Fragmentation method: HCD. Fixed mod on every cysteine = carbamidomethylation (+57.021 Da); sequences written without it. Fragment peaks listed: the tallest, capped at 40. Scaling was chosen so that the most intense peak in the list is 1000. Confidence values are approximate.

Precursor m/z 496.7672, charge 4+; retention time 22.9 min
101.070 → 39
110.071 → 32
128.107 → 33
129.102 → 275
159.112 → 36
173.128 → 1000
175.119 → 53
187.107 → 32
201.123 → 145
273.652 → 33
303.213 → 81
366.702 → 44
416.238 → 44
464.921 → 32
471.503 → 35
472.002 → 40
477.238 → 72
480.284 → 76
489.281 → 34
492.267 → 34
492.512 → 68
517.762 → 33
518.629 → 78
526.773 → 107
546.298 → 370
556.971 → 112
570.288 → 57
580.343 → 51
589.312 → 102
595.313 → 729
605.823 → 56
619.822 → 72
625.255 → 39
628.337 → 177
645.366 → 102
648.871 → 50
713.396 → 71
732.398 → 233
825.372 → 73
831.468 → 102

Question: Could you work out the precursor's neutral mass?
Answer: The m/z less the proton mass (1.00728), all multiplied by 4, is 1983.040 Da.

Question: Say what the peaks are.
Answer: 175.119 -> y1 | 303.213 -> y2 | 489.281 -> y4 | 546.298 -> y5 | 273.652 -> y5++ | 645.366 -> y6 | 732.398 -> y7 | 366.702 -> y7++ | 831.468 -> y8 | 416.238 -> y8++ | 480.284 -> y9++ | 580.343 -> y11++ | 648.871 -> y12++ | 713.396 -> y13++ | 518.629 -> y14+++ | 556.971 -> y15+++ | 595.313 -> y16+++ | 628.337 -> y17+++ | 471.503 -> y17++++ | 201.123 -> b2 | 825.372 -> b7 | 173.128 -> a2 | 492.267 -> prec-H2O++++ | 492.512 -> prec-NH3++++ | 159.112 -> int(VS-CO) | 187.107 -> int(VS) | 110.071 -> imm. H

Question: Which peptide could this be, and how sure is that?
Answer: TVDDKEHSIKVSVGGEKR (confident, 99%)